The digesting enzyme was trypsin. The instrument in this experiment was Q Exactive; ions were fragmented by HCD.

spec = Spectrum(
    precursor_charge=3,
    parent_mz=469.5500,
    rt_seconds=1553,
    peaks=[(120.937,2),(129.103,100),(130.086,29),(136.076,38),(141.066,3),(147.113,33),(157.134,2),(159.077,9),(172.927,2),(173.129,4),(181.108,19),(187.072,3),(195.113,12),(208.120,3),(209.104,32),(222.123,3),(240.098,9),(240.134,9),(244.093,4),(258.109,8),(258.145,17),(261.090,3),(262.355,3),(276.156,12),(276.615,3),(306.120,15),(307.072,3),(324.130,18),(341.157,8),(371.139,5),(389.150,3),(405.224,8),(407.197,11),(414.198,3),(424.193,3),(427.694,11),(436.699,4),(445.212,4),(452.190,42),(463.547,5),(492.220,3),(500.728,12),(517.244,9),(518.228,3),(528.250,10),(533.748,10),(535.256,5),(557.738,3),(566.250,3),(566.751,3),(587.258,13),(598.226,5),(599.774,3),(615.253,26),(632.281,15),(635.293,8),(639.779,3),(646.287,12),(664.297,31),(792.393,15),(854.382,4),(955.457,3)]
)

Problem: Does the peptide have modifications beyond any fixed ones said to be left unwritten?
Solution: No modifications to list.

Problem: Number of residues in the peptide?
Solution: 11 residues long.

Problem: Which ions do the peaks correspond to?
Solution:
147.113 y1 +K
276.156 y2 +E
407.197 y3 +M
535.256 y4 +Q
664.297 y5 +E
792.393 y6 +K
955.457 y7 +Y
599.774 y9²⁺ +DQ
635.293 y10²⁺ +A
209.104 b2 +HA
324.130 b3 +D
452.190 b4 +Q
615.253 b5 +Y
436.699 b7²⁺ +KE
500.728 b8²⁺ +Q
566.250 b9²⁺ +M
129.103 y1-H2O
130.086 y1-NH3
258.145 y2-H2O
517.244 y4-H2O
518.228 y4-NH3
646.287 y5-H2O
533.748 y8-NH3²⁺
306.120 b3-H2O
598.226 b5-NH3
854.382 b7-H2O
427.694 b7-H2O²⁺
492.220 b8-NH3²⁺
557.738 b9-NH3²⁺
181.108 a2
424.193 a4
587.258 a5
463.547 precursor-H2O³⁺
159.077 internal AD-CO
187.072 internal AD
240.098 internal EQ-H2O
244.093 internal DQ
258.109 internal EQ
261.090 internal ME
371.139 internal EQM-H2O
389.150 internal EQM
136.076 Imm-Y
566.751 b9²⁺ 13C

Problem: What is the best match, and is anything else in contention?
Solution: {"HADQYKEQMEK": 0.99}

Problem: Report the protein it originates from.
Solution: Myosin-10 (MYH10, P35580), residues 1864 to 1874.

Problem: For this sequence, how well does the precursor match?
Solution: The m/z should be 469.5505 in theory, so the error is -1.0 ppm.

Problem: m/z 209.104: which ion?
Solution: That's b2 at m/z 209.104, in other words the first 2 residues (HA), charge 1+.